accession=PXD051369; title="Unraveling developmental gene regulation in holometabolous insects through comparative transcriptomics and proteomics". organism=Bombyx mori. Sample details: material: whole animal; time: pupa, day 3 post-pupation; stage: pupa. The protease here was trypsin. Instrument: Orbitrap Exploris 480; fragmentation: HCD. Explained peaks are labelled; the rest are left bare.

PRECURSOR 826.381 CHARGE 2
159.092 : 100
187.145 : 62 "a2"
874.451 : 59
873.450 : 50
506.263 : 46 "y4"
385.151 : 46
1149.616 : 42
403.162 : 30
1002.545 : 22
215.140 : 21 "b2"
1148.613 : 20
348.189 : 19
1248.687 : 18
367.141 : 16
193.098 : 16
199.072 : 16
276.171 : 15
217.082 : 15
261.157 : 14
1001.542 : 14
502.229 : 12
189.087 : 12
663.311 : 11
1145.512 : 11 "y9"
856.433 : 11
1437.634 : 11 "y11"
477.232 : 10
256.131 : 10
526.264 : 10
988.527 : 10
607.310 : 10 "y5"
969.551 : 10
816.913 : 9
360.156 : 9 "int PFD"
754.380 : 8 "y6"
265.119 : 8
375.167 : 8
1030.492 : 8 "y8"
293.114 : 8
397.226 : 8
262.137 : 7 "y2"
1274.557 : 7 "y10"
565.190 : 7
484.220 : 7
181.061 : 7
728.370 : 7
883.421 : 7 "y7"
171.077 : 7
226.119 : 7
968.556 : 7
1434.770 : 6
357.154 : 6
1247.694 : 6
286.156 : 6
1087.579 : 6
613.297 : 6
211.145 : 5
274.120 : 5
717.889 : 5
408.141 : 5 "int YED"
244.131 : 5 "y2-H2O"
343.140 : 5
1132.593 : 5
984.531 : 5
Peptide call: TLYEDFEFTPFDK
Probability correct: 99%
Formula: C79H106N14O25; Monoisotopic mass: 1650.7454 Da; Observed mass: 1650.747 Da; Order taken from the database: T1-L2, P10-F11, D12-K13